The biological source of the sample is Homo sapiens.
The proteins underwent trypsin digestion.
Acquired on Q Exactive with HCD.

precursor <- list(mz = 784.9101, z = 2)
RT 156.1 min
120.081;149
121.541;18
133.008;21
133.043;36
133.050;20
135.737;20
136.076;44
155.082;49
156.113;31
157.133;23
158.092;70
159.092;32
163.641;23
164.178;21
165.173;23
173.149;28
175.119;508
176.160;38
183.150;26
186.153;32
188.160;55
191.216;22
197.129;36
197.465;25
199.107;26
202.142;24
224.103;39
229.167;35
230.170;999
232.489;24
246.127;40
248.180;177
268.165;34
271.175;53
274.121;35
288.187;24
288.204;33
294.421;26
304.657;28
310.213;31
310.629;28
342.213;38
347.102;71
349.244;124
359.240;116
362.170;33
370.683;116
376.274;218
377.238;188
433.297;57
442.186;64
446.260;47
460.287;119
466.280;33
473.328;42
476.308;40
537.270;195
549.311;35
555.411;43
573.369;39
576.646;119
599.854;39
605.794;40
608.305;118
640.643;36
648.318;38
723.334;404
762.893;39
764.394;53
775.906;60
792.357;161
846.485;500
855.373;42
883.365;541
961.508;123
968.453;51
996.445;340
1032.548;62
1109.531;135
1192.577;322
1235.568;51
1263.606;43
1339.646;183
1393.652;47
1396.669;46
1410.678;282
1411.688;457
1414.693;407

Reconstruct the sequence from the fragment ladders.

Taking the precursor at m/z 784.9101 with its charge of 2+, we get a neutral mass of 1567.806 Da.

In the y series, reading runs from the C-terminus and begins at water plus a proton (19.018):
y1 175.119: +156.101 = R
y2 288.204: +113.085 = L/I
y3 359.240: +71.036 = A
y4 460.287: +101.047 = T
y5 573.369: +113.082 = L/I
y7 846.485: +273.116 = a gap, perhaps C(+57.02) + L/I, or S + W
y8 961.508: +115.023 = D
y9 1032.548: +71.040 = A
y10 1192.577: +160.029 = C(+57.02)
Subtract the last y ion from the whole peptide (MH+): 376.24 = F with the terminal +229.16

b ions: N-terminus first, starting mass one proton (1.007):
b1 377.238: +376.231 = F with the terminal +229.16
b2 537.270: +160.032 = C(+57.02)
b3 608.305: +71.035 = A
b4 723.334: +115.029 = D
b5 883.365: +160.031 = C(+57.02)
b6 996.445: +113.080 = L/I
b7 1109.531: +113.086 = L/I

The assignment is [TMT6plex]-FC[Carbamidomethyl]ADC[Carbamidomethyl]IITALR, and calculation gives its mass as 1567.805 Da. Note that the steps do not separate L from I.

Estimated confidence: confident
Matched peaks:
mz,ion
175.119,y1
288.204,y2
359.240,y3
460.287,y4
573.369,y5
846.485,y7
961.508,y8
1032.548,y9
1192.577,y10
377.238,b1
537.270,b2
608.305,b3
723.334,b4
883.365,b5
996.445,b6
1109.531,b7
158.092,y1-NH3
271.175,y2-NH3
342.213,y3-NH3
1263.606,b9-H2O
349.244,a1
855.373,a5
968.453,a6
775.906,parent-H2O^2
246.127,int C[Carbamidomethyl]I-CO
274.121,int C[Carbamidomethyl]I
347.102,int C[Carbamidomethyl]AD
120.081,Imm-F
133.043,Imm-C(cam)
230.170,whole tag